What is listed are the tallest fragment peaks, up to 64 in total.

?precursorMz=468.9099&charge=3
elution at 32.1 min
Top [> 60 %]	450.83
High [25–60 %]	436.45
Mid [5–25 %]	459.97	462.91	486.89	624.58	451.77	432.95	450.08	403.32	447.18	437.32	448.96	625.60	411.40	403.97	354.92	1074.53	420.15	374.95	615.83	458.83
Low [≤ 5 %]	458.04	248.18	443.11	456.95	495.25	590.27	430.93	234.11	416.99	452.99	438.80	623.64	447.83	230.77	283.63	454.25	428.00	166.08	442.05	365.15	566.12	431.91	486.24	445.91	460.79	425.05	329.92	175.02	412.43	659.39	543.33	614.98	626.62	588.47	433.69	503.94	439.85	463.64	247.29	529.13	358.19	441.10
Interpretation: (tmt)-QHAYSEERR 99%
Matched intensity: 14% | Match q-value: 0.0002 | Protein: Serine/threonine-protein kinase RIO3 (Riok3, D3ZND9) | Species: Rattus norvegicus | Neutral mass: 1403.708 Da | Residues whose order the peaks leave open: A3-Y4, S5-E6
Labelled peaks: 175.02 -> y1 | 358.19 -> b1 | 365.15 -> b4 2+ | 459.97 -> y3 | 460.79 -> y3 isotope | 462.91 -> parent-H2O 3+ | 495.25 -> b2 | 615.83 -> b8 2+ | 1074.53 -> b7

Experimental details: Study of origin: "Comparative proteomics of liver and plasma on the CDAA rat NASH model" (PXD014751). The biological source of the sample is Rattus norvegicus. Sample conditions: strain: Han Wistar (RjHan:WI); time: 12 weeks on diet; diet: CDAA and CSAA animals mixed in one TMT plex. The peptides result from digestion with trypsin. Spectra were recorded on Orbitrap Fusion Lumos using CID fragmentation. Expect fragment mass errors of up to 0.5 m/z.